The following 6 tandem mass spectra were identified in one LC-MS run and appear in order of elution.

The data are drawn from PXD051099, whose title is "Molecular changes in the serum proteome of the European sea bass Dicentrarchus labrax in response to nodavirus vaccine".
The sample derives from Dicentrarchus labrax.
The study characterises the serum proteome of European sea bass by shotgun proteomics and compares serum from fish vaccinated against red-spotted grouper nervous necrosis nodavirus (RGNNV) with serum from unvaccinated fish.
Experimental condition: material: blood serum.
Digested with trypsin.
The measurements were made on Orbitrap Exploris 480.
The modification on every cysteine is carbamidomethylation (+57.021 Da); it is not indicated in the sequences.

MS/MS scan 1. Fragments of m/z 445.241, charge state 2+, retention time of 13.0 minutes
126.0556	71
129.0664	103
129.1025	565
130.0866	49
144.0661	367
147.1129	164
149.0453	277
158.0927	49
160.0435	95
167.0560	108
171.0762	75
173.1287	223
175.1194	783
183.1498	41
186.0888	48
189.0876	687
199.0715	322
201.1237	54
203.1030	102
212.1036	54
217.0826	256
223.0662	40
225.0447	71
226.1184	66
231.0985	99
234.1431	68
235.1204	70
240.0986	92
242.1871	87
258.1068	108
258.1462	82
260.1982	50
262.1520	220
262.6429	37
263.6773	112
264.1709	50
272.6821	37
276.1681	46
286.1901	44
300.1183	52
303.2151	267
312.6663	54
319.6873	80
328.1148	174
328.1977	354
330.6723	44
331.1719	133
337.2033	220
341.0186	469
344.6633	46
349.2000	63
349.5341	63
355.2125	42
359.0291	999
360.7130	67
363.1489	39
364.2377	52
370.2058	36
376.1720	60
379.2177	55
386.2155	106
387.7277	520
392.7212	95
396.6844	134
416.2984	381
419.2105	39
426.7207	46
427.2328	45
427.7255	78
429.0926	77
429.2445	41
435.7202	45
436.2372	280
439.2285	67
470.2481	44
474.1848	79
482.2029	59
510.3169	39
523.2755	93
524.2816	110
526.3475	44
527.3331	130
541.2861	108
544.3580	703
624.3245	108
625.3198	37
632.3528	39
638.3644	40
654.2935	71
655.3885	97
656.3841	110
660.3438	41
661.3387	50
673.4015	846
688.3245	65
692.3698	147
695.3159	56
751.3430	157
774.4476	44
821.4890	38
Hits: {"DTEQIKR": 0.99}
Ion assignments:
y1 +R: 175.1194
y2 +K: 303.2151
y3 +I: 416.2984
y4 +Q: 544.3580
y4++: 272.6821
y5 +E: 673.4015
y5++: 337.2033
y6 +T: 774.4476
y6++: 387.7277
b2 +DT: 217.0826
b4 +EQ: 474.1848
y1-NH3: 158.0927
y2-NH3: 286.1901
y4-H2O: 526.3475
y4-NH3: 527.3331
y4-NH3++: 264.1709
y5-H2O: 655.3885
y5-H2O++: 328.1977
y6-NH3++: 379.2177
b2-H2O: 199.0715
b3-H2O: 328.1148
a2: 189.0876
precursor-H2O++: 436.2372
int. TE-CO: 203.1030
int. TE: 231.0985
int. EQ-H2O: 240.0986
int. IK: 242.1871
int. EQ: 258.1068

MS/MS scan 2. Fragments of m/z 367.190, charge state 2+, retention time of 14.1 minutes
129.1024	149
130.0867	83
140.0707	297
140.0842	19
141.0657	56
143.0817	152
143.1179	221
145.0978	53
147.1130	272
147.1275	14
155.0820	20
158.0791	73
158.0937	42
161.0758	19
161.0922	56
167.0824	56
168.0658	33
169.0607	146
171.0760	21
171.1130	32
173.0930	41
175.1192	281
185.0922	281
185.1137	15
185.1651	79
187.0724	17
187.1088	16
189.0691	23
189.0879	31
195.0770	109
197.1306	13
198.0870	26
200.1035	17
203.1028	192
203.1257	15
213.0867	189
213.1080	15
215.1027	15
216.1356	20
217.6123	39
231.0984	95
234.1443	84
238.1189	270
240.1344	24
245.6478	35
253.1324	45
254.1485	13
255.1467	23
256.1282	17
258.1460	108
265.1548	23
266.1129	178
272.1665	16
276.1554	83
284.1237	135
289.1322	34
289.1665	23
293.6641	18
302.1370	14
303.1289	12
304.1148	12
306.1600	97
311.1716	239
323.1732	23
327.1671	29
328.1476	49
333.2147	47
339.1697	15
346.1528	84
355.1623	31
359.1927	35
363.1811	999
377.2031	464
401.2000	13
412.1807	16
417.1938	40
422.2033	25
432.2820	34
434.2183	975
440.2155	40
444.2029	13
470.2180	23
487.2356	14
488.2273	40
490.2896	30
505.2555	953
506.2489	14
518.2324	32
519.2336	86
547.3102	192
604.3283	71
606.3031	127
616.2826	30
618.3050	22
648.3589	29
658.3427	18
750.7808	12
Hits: {"EGGITEK": 0.99}
Ion assignments:
y1 +K: 147.1130
y2 +E: 276.1554
y3 +T: 377.2031
y4 +I: 490.2896
y4++: 245.6478
y5 +G: 547.3102
y6 +G: 604.3283
b2 +EG: 187.0724
y1-H2O: 129.1024
y1-NH3: 130.0867
y2-H2O: 258.1460
y3-H2O: 359.1927
y5-H2O++: 265.1548
y6-H2O++: 293.6641
b2-H2O: 169.0607
b4-H2O: 339.1697
b5-H2O: 440.2155
Another precursor seems to contribute: ETAAGMR (2+, m/z 368.18): y1 175.1192, b2 231.0984, b3 302.1370, y2 306.1600, y3 363.1811, y4 434.2183, y5 505.2555, y6 606.3031

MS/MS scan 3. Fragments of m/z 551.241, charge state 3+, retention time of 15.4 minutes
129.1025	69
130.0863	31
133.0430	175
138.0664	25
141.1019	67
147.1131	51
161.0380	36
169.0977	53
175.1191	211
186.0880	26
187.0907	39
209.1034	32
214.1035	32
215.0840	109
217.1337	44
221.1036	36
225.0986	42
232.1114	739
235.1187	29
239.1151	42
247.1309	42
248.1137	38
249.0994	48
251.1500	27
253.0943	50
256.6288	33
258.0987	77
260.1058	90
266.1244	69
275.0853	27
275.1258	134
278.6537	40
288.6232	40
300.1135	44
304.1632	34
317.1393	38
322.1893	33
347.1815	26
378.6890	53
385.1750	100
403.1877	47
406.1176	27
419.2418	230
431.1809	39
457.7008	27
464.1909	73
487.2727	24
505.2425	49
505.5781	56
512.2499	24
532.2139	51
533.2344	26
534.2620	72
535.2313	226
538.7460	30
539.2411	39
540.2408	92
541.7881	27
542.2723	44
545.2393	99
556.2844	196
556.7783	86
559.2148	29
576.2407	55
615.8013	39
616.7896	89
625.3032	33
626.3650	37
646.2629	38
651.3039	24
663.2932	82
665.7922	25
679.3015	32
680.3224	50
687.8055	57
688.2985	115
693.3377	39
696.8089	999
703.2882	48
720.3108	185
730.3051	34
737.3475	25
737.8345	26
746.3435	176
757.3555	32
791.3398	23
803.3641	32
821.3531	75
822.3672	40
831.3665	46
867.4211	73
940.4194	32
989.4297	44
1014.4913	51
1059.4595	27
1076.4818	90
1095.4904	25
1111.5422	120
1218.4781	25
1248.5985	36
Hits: {"CVCRPGTTGQACER": 0.99}
Ion assignments:
y1 +R: 175.1191
y2 +E: 304.1632
y3 +C: 464.1909
y4 +A: 535.2313
y5 +Q: 663.2932
y6 +G: 720.3108
y7 +T: 821.3531
y10 +PGT: 1076.4818
y10++: 538.7460
y11++ +R: 616.7896
y12++ +C: 696.8089
y13++ +V: 746.3435
b2 +CV: 260.1058
b4 +CR: 576.2407
b4++: 288.6232
b6 +PG: 730.3051
b7 +T: 831.3665
b9 +TG: 989.4297
y5-NH3: 646.2629
y6-NH3: 703.2882
y10-NH3: 1059.4595
y12-H2O++: 687.8055
y12-NH3++: 688.2985
y13-H2O++: 737.3475
y13-NH3++: 737.8345
b4-NH3: 559.2148
b8-H2O++: 457.7008
a1: 133.0430
a2: 232.1114
a7: 803.3641
precursor-H2O+++: 545.2393
int. GQ: 186.0880
int. CR: 317.1393

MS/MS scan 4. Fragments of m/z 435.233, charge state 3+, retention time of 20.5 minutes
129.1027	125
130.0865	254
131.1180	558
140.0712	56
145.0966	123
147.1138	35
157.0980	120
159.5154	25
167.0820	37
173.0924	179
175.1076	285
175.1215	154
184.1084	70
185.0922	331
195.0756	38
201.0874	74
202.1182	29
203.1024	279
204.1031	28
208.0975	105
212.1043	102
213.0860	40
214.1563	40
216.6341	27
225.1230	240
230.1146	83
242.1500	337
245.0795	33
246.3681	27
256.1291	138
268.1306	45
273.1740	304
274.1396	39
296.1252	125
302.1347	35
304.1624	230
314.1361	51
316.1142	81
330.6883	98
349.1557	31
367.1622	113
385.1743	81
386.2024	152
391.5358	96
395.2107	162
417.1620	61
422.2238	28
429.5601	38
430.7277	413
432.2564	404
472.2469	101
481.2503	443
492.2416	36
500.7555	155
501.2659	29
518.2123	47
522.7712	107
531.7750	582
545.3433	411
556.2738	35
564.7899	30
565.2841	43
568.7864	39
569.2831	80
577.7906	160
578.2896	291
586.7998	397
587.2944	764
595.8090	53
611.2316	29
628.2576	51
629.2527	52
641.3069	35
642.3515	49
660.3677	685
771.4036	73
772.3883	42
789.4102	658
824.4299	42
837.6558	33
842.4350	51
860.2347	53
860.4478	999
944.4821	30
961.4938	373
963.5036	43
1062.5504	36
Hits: {"IQTTAEDIKER": 0.99}
Ion assignments:
y1 +R: 175.1215
y2 +E: 304.1624
y3 +K: 432.2564
y3++: 216.6341
y4 +I: 545.3433
y4++: 273.1740
y5 +D: 660.3677
y5++: 330.6883
y6 +E: 789.4102
y6++: 395.2107
y7 +A: 860.4478
y7++: 430.7277
y8 +T: 961.4938
y8++: 481.2503
y9 +T: 1062.5504
y9++: 531.7750
y10++ +Q: 595.8090
b2 +IQ: 242.1500
b10++: 565.2841
y5-H2O: 642.3515
y6-H2O: 771.4036
y6-NH3: 772.3883
y6-H2O++: 386.2024
y7-H2O: 842.4350
y8-H2O++: 472.2469
y9-H2O++: 522.7712
y10-H2O++: 586.7998
y10-NH3++: 587.2944
b2-NH3: 225.1230
a2: 214.1563
precursor-NH3+++: 429.5601
int. TA-CO: 145.0966
int. TA: 173.0924
int. TT-CO: 175.1076
int. TT-H2O: 185.0922
int. AE: 201.0874
int. QT-CO: 202.1182
int. TT: 203.1024
int. QT-H2O: 212.1043
int. QT: 230.1146
int. TTA-H2O: 256.1291
int. TTA: 274.1396
int. TAE: 302.1347
int. AED: 316.1142
int. TAED: 417.1620

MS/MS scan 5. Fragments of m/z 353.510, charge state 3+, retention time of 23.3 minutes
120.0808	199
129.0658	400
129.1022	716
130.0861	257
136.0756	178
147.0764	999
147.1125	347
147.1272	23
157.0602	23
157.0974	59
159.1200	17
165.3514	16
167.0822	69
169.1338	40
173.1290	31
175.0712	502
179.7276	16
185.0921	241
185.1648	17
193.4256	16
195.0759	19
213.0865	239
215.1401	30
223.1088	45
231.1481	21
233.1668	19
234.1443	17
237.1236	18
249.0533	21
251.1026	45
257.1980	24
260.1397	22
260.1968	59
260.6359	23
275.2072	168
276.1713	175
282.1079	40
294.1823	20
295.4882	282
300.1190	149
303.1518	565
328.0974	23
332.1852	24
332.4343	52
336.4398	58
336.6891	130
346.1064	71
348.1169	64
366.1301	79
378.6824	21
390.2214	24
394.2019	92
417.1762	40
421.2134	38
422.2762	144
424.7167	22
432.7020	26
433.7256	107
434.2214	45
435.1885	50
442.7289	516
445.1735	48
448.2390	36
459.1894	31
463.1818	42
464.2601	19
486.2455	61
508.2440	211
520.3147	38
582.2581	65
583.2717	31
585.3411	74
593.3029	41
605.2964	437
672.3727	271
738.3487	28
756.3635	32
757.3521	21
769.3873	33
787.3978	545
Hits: {"SSPDSYFKK": 0.99}
Ion assignments:
y1 +K: 147.1125
y2 +K: 275.2072
y3 +F: 422.2762
y4 +Y: 585.3411
y5 +S: 672.3727
y5++: 336.6891
y6 +D: 787.3978
y6++: 394.2019
y7++ +P: 442.7289
y7+++: 295.4882
y8++ +S: 486.2455
b2 +SS: 175.0712
y1-H2O: 129.1022
y1-NH3: 130.0861
y2-H2O: 257.1980
y6-H2O: 769.3873
y7-H2O++: 433.7256
b2-H2O: 157.0602
a2: 147.0764
int. SP-CO: 157.0974
int. SP-H2O: 167.0822
int. SP: 185.0921
int. PD: 213.0865
int. SY-CO: 223.1088
int. SY: 251.1026
int. FK: 276.1713
int. SPD-H2O: 282.1079
int. SPD: 300.1190
int. DSY-H2O: 348.1169
int. DSY: 366.1301
int. PDSY: 463.1818
int. PDSYFK: 738.3487
immonium F: 120.0808
immonium Y: 136.0756

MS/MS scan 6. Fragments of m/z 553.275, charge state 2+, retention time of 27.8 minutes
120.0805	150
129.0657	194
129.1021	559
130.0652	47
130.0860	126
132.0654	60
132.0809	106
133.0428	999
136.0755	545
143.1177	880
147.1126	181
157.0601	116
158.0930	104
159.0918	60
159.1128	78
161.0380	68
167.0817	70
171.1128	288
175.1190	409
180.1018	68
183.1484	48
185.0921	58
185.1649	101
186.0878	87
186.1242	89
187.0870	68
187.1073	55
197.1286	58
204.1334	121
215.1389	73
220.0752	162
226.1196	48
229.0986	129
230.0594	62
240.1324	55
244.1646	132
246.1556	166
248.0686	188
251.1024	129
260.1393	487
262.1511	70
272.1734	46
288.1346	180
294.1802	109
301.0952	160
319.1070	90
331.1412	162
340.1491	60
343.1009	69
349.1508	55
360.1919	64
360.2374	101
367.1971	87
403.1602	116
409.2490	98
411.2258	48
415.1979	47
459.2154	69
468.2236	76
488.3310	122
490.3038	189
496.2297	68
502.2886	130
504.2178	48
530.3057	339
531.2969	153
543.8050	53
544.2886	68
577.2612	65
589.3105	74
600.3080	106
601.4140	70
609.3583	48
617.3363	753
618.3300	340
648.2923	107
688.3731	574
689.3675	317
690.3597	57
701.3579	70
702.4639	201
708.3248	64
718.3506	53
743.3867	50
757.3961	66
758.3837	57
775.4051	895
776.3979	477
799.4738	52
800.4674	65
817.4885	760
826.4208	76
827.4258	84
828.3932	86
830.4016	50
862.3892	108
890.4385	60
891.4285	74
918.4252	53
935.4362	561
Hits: {"GICSASGLNAR": 0.99}
Ion assignments:
y1 +R: 175.1190
y2 +A: 246.1556
y5 +GLN: 530.3057
y6 +S: 617.3363
y7 +A: 688.3731
y8 +S: 775.4051
y9 +C: 935.4362
y9++: 468.2236
b2 +GI: 171.1128
b3 +C: 331.1412
y1-NH3: 158.0930
y6-NH3: 600.3080
y8-H2O: 757.3961
y8-NH3: 758.3837
y9-H2O++: 459.2154
a2: 143.1177
int. CSA-H2O: 301.0952
int. CSA: 319.1070
immonium C(cam): 133.0428